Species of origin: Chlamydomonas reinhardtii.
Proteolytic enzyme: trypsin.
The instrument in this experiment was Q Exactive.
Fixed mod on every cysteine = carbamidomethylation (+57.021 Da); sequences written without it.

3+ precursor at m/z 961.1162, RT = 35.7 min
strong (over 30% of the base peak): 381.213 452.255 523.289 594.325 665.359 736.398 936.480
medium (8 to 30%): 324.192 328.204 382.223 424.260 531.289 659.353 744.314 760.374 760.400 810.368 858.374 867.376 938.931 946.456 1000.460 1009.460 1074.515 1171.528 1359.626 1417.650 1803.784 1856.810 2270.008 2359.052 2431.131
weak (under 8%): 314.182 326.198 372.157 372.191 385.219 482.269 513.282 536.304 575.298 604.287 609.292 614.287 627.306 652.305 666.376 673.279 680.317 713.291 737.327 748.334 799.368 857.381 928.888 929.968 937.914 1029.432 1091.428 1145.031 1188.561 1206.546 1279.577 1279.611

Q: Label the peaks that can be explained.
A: 531.289 is y5 | 659.353 is y6 +Q | 760.400 is y7 +T | 946.456 is y9 +GE | 1074.515 is y11 +GA | 1188.561 is y13 +GG | 1359.626 is y16 +GGG | 680.317 is y16 2+ | 1803.784 is y22 | 937.914 is y23 2+ +A | 2359.052 is y29 | 1279.577 is y32 2+ +GAA | 324.192 is b3 +[-17.0265]-QLV | 381.213 is b4 +G | 452.255 is b5 +A | 523.289 is b6 +A | 594.325 is b7 +A | 665.359 is b8 +A | 736.398 is b9 +A | 936.480 is b11 +EA | 372.191 is y7-NH3 2+ | 1171.528 is y13-NH3 | 614.287 is y14-H2O 2+ | 1856.810 is y23-H2O | 2270.008 is y28-H2O | 1206.546 is y30-H2O 2+ | 385.219 is int. GQAK

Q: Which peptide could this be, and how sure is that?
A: [-17.0265]-QLVGAAAAAEAAAADGSGGGGGGGGAGETQGQAKQ (confidence 99%)